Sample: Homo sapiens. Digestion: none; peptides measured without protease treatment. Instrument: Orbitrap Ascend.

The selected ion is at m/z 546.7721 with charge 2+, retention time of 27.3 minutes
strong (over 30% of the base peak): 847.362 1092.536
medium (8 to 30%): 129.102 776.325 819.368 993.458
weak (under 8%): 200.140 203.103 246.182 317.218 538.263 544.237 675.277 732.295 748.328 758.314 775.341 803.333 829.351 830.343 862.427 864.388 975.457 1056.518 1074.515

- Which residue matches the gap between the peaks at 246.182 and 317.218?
  The gap equals 71.036 and corresponds to alanine (A), which has a residue mass of 71.037.

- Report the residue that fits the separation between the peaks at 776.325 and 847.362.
  The distance between the peaks is 71.037, which fits the residue mass of alanine (A), 71.037.

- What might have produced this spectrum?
  #1 REEEMTAKV - almost certain

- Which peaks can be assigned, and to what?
  246.182 (y2) | 317.218 (y3) | 544.237 (b4) | 675.277 (b5) | 776.325 (b6) | 847.362 (b7) | 975.457 (b8) | 758.314 (b6-H2O) | 829.351 (b7-H2O) | 830.343 (b7-NH3) | 748.328 (a6) | 819.368 (a7) | 538.263 (parent-NH3++) | 1092.536 (parent)

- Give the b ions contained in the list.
  b4, b5, b6, b7 and b8.

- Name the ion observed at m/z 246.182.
  For m/z 246.182, the assignment is y2: the last 2 residues (KV), charge 1+.